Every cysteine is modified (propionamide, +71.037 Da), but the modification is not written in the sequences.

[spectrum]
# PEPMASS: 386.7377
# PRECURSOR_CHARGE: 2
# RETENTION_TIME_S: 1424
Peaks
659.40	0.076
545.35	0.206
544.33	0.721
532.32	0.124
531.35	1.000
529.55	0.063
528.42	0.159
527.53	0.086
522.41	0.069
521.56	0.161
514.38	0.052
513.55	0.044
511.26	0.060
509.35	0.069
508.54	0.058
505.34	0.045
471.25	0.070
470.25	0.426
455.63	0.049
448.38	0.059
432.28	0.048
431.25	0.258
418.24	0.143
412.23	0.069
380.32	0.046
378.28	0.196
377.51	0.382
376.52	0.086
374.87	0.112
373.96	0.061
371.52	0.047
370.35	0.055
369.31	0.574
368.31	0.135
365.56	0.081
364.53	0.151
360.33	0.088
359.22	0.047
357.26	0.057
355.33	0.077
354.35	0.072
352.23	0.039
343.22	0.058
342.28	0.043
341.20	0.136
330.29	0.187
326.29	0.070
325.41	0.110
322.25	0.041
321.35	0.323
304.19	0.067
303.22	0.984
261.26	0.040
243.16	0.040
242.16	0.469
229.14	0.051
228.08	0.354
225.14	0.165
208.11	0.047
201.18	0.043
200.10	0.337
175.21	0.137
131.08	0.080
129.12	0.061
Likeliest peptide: AGLVERK
Certainty: weak
Alternative assignments: IKLADGR (very weak)
Precursor neutral mass: 771.461 Da
Annotation under the best match: 225.14 [b3-NH3], 242.16 [b3], 303.22 [y2], 341.20 [b4], 377.51 [precursor-H2O++], 432.28 [y3], 470.25 [b5], 471.25 [b5 M+1], 514.38 [y4-NH3], 531.35 [y4], 532.32 [y4 M+1]

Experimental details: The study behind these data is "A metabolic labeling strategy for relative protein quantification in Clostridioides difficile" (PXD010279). The biological material was derived from Clostridioides difficile 630. Digestion of the proteins employed trypsin. Mass spectrometer LTQ Orbitrap Velos, fragmentation CID. MS2 resolution: low (0.5 m/z tolerance).